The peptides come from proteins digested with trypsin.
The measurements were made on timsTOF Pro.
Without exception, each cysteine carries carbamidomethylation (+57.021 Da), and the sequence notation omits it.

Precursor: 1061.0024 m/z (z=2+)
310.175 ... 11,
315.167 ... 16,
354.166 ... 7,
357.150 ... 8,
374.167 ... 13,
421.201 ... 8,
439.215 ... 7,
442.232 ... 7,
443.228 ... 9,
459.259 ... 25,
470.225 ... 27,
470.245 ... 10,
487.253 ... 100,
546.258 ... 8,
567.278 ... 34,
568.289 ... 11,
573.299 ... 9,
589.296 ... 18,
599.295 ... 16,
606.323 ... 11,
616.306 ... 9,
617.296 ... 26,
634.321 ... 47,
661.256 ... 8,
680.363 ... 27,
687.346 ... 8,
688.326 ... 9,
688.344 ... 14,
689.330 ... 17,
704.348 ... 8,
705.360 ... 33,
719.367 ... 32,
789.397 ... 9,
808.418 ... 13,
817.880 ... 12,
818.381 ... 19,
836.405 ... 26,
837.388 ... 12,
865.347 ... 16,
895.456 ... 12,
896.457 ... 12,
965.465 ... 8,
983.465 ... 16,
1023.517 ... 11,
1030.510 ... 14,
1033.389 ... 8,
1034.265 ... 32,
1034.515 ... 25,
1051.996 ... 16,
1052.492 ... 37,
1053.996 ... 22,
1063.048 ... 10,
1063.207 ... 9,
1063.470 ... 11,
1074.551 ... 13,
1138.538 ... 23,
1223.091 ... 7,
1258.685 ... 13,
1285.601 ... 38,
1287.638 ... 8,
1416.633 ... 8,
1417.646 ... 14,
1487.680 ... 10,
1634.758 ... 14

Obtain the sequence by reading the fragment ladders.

The precursor appears at m/z 1061.0024 with charge 2+; its neutral mass is 2119.990 Da.

The y ions, taken from the C-terminus, build up from water plus a proton (19.018):
y2 310.175: +291.157 = a gap that fits K + Y (order open)
y3 439.215: +129.040 = E
y4 567.278: +128.063 = Q
y5 680.363: +113.085 = L/I
y6 808.418: +128.055 = Q
y7 895.456: +87.038 = S
y8 1023.517: +128.061 = Q
y9 1138.538: +115.021 = D
y10 1285.601: +147.063 = F
y11 1416.633: +131.032 = M
y12 1487.680: +71.047 = A
y13 1634.758: +147.078 = F
From the final y ion to the whole peptide (MH+): 486.24 = an open gap

We read the b series from the N-terminus, starting from a proton (1.007):
b 374.167: +373.160 = an open gap
b 487.253: +113.086 = L/I
b 634.321: +147.068 = F
b 705.360: +71.039 = A
b 836.405: +131.045 = M
b 983.465: +147.060 = F

From these steps alone: {373.160}LFAMFDQSQLQE{291.157}. Each L may be isoleucine.

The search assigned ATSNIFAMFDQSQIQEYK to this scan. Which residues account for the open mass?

373.160: ATSN, 373.160 by calculation
291.157: YK, 291.158 by calculation
Whole peptide: calculated 2119.988 Da, measured 2119.990.

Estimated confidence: 99%
Annotated peaks:
y2 310.175
internal SNI 315.167
b4 374.167
y3-H2O 421.201
y3 439.215
a5 459.259
b5-NH3 470.225
b5 487.253
y4 567.278
a6 606.323
b6-H2O 616.306
b6-NH3 617.296
b6 634.321
y5 680.363
b7-H2O 687.346
b7-NH3 688.326
b7 705.360
y6 808.418
y13++ 817.880
b8-H2O 818.381
b8 836.405
y7 895.456
y7 M+1 896.457
b9-H2O 965.465
b9 983.465
y8 1023.517
p-H2O++ 1051.996
p-NH3++ 1052.492
y9 1138.538
y10 1285.601
y11 1416.633
y12 1487.680
y13 1634.758